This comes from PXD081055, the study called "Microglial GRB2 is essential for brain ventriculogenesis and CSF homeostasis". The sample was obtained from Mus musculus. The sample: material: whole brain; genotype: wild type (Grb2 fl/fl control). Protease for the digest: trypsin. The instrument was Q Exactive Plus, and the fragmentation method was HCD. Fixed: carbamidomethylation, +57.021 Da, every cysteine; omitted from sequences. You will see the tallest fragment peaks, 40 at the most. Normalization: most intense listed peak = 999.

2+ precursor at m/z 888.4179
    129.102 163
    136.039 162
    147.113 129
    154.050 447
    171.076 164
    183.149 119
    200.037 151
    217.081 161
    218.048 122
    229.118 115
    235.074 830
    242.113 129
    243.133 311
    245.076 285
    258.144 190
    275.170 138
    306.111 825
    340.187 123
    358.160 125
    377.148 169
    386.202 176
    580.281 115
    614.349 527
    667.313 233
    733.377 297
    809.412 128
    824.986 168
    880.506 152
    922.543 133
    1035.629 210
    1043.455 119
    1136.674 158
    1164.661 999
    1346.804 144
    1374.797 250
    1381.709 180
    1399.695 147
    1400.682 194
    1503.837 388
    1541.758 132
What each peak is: 733.377 y6 | 1399.695 y13 | 1541.758 y15 +AA | 235.074 b2 +SM(ox) | 306.111 b3 +A | 377.148 b4 +A | 1043.455 b11 | 243.133 y2-H2O | 358.160 y3-H2O | 171.076 b2-CH4SO | 242.113 b3-CH4SO
Peptide: SM(ox)AASGNLGHTPFLDEL (90%)
Precursor mass error: +0.9 ppm | Share of listed intensity explained: 33% | Bonds covered: 4 of 16 | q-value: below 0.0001 | From protein: Cytochrome b-c1 complex subunit 2, mitochondrial (Uqcrc2, Q9DB77) | Species: Mus musculus | Neutral mass: 1774.821 Da